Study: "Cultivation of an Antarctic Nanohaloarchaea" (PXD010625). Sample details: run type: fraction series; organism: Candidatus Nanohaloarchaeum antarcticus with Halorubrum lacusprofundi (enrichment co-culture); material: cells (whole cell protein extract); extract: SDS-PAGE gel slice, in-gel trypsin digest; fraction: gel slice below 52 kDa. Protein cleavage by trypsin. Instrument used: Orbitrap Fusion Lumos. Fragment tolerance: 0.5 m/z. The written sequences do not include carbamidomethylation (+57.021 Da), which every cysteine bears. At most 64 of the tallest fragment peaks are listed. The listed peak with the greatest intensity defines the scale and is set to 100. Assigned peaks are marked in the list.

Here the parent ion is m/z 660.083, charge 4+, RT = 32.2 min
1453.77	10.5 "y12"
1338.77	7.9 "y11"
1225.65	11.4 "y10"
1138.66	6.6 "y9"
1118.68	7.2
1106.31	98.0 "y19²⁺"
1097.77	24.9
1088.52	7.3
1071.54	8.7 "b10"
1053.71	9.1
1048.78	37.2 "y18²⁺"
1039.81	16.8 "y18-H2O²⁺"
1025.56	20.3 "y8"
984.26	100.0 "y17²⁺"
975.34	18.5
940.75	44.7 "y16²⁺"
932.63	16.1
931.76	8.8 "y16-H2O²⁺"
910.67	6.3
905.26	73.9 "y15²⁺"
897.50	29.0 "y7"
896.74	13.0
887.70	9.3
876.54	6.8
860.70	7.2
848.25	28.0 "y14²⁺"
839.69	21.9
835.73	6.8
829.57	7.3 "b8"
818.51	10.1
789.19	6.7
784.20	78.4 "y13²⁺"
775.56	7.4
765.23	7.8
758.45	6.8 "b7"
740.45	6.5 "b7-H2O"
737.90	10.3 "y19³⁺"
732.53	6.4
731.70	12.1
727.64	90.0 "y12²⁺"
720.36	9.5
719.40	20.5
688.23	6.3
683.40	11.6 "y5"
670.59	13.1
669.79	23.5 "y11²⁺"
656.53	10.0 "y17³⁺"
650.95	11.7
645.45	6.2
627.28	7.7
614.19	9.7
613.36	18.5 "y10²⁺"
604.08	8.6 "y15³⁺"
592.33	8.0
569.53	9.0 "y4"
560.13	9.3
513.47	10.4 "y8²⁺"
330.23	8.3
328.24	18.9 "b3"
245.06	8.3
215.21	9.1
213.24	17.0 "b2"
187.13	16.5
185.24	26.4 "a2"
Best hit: VLDVDESANQIDLSIKDVNEHQR (99%)
Modified residues: none; Chemical formula: C110H181N33O42; Matched intensity: 71%; Backbone bonds with an ion: 17 of 22; Precursor neutral mass: 2636.303 Da